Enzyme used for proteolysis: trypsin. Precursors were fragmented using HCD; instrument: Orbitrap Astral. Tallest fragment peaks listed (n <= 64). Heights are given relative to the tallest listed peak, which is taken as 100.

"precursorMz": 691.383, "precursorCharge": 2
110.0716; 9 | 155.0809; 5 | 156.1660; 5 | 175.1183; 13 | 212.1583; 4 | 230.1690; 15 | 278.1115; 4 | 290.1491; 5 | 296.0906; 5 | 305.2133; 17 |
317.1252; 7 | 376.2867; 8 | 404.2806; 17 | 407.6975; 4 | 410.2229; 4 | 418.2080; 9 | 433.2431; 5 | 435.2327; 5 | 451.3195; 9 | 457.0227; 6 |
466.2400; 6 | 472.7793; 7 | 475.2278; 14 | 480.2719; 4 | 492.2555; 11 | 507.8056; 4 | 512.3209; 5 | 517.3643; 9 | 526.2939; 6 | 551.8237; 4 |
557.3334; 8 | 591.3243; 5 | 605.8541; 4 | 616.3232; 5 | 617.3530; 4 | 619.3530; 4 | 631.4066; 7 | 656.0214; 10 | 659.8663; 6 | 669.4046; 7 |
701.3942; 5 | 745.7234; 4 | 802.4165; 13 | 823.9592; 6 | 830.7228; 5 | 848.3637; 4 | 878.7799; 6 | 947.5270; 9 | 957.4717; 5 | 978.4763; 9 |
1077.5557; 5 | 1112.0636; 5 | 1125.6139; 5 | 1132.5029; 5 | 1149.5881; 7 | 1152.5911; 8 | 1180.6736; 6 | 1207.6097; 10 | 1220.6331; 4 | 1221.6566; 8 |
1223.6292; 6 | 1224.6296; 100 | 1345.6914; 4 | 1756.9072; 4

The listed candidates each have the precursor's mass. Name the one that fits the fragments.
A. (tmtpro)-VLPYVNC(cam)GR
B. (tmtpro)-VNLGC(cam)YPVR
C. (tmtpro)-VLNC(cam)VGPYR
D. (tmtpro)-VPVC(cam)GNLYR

Answer: C

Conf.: 99%
Ion assignments: 175.1183 [y1], 305.2133 [tag ion], 317.1252 [internal C(cam)VG], 376.2867 [a1], 404.2806 [b1], 418.2080 [y3-NH3], 435.2327 [y3], 475.2278 [y4-NH3], 492.2555 [y4], 517.3643 [b2], 591.3243 [y5], 631.4066 [b3], 848.3637 [y7-NH3], 947.5270 [b6], 978.4763 [y8]